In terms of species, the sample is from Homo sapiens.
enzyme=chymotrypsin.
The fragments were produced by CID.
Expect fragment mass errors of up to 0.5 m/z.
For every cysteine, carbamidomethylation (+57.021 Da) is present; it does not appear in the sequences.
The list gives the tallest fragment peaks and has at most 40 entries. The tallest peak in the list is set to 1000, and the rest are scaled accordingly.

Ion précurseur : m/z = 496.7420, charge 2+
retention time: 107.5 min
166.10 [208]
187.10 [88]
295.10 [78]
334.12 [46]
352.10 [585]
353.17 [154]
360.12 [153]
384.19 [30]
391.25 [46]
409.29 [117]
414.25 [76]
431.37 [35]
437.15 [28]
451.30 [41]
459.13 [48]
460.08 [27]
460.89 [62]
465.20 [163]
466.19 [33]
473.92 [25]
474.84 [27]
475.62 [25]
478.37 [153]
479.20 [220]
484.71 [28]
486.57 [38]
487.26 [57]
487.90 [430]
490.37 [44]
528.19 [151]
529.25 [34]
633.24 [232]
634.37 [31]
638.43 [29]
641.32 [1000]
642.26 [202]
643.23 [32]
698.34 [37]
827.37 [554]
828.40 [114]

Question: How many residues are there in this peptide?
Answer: The peptide is 9 residues long.

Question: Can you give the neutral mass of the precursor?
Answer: 991.469 Da, which is the difference m/z − 1.00728 multiplied by 2.

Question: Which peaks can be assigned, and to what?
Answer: 166.10 [y1 +F], 295.10 [y2 +E], 352.10 [y3 +G], 465.20 [y4 +I], 633.24 [y6 +PA], 360.12 [b3 +MLD], 528.19 [b5 +PA], 641.32 [b6 +I], 698.34 [b7 +G], 827.37 [b8 +E], 334.12 [y3-H2O], 487.90 [precursor-H2O²⁺], 353.17 [y3+i], 466.19 [y4+i], 529.25 [b5+i], 634.37 [y6+i], 642.26 [b6+i], 828.40 [b8+i]

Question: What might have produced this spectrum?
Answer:
#1 MLDPAIGEF: 98%

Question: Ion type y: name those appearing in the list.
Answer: y1, y2, y3, y4 and y6.

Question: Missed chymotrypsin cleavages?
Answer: Yes; the enzyme missed 1, after L2.